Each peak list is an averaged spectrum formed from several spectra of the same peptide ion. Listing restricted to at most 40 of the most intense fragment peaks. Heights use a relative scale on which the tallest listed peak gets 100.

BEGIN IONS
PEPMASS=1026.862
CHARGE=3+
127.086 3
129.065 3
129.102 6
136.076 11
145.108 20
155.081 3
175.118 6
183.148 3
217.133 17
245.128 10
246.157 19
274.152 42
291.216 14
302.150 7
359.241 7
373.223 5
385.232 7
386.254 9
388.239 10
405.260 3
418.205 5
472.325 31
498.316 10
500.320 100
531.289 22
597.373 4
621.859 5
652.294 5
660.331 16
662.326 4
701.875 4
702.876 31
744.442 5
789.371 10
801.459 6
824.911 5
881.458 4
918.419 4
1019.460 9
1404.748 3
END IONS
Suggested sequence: (+144.10)-EILPFGVSNSELEDK(+144.10)LTEEELNER (near certain)
Mods: an iTRAQ 4-plex tag on the N-terminus and an iTRAQ 4-plex tag on K15
Elemental formula: C128[13C]6H216N32[15N]2O48
Calculated monoisotopic mass: 3077.5648 Da
Share of listed intensity explained: 78%
Backbone bonds with an ion: 15 of 23
Order not fixed by the main ion series: V7-E11, E13-D14, K15-L16, N22-E23
Annotated peaks: 145.108 (cleaved tag); 175.118 (y1); 217.133 (int PF-CO); 245.128 (int PF); 246.157 (a1); 274.152 (b1); 302.150 (int PFG); 359.241 (a2); 418.205 (y3); 472.325 (a3); 500.320 (b3); 531.289 (y4); 597.373 (b4); 660.331 (y5); 702.876 (y10²⁺); 744.442 (b5); 789.371 (y6); 801.459 (b6); 824.911 (y12²⁺); 881.458 (y13²⁺); 918.419 (y7); 1019.460 (y8); 1404.748 (y10)

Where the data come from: The sample derives from Plasmodium falciparum. Dissociation method: HCD.